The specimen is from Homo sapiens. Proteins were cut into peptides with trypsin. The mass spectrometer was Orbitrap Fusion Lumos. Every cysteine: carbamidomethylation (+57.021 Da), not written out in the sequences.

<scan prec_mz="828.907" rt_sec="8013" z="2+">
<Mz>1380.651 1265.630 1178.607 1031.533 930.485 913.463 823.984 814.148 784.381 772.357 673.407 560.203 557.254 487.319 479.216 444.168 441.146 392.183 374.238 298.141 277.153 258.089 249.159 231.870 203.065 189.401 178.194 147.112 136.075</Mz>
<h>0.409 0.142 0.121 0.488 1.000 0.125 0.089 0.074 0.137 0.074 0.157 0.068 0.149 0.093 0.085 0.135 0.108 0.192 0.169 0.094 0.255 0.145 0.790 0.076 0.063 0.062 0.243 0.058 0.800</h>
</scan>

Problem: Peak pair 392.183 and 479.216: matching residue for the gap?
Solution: Observed difference: 87.033. Matching residue: serine (S). Residue mass: 87.032.

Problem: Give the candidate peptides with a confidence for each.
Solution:
#1 YLDSFTPCWLNLK (99%)

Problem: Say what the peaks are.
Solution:
930.485	y7
136.075	imm Y
249.159	a2
1031.533	y8
1380.651	y11
277.153	b2
392.183	b3
374.238	y3
673.407	y5
557.254	int. PCWL
258.089	int. PC
1265.630	y10
784.381	int. PCWLNL
444.168	int. PCW
913.463	y7-NH3
1178.607	y9
487.319	y4
479.216	b4
203.065	int. DS
147.112	y1

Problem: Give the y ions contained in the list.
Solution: y1, y3, y4, y5, y7, y8, y9, y10 and y11.

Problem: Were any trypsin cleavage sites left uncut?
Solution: No site was missed.

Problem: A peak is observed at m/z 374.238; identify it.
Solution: Assignment for m/z 374.238: y3, i.e. the last 3 residues (NLK), charge 1+.